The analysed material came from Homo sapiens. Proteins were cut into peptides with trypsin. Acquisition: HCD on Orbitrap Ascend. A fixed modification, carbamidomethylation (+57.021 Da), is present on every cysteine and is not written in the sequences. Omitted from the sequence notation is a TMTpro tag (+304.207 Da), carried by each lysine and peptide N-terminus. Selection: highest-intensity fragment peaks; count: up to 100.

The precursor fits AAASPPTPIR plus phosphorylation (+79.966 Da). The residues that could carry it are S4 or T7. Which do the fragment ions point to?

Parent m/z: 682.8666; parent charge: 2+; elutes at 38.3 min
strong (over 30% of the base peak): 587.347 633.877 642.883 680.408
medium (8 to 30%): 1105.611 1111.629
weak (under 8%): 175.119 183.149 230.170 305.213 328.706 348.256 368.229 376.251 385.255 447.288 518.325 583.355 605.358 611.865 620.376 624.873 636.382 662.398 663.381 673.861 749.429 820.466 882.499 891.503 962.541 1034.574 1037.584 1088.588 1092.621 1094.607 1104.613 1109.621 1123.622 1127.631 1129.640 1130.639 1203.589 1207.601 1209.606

The fragment evidence, y5 at 583.355 and y6 at 680.408, agrees with S4 but not with T7. The position is S4, as in AAAS(+79.97)PPTPIR.

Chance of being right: 99%
Identified fragments: 633.877 = precursor-H3PO4 2+ | 680.408 = y6 | 587.347 = b4-H3PO4 | 376.251 = b1 | 447.288 = b2 | 175.119 = y1 | 368.229 = y3-NH3 | 882.499 = b7-H3PO4 | 385.255 = y3 | 663.381 = y6-NH3 | 891.503 = y9-H3PO4 | 518.325 = b3 | 820.466 = y8-H3PO4 | 673.861 = precursor-H2O 2+ | 305.213 = whole tag | 348.256 = a1 | 749.429 = y7-H3PO4 | 662.398 = y6-H2O | 583.355 = y5